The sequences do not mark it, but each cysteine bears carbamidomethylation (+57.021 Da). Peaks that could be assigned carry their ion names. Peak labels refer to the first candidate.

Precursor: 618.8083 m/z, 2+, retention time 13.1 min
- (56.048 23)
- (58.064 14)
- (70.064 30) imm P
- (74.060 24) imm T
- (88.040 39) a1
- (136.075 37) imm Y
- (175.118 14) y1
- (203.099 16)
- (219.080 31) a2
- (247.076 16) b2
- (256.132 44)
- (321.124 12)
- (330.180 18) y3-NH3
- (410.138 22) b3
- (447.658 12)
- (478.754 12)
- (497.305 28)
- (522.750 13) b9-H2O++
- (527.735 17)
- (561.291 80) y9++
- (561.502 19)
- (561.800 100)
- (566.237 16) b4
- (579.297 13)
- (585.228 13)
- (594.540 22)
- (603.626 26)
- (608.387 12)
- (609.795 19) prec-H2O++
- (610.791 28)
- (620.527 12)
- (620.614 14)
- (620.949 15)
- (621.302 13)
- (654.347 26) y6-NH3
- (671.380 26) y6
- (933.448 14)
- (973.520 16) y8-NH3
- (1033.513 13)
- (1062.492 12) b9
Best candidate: DMYRPLNATR
Chance of being right: 99%
Modifications: none
Chemical formula: C52H85N17O16S
Precursor error: -4.9 ppm
Taxon: Equus caballus
Stretches of unproven order: P5-T9

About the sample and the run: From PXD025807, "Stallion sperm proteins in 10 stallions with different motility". This one is from Equus caballus. Experimental condition: material: spermatozoa; method: reversed-phase UHPLC, positive ESI, Q-TOF, auto MS/MS, label-free. Proteins were digested with trypsin. The fragments were produced by CID.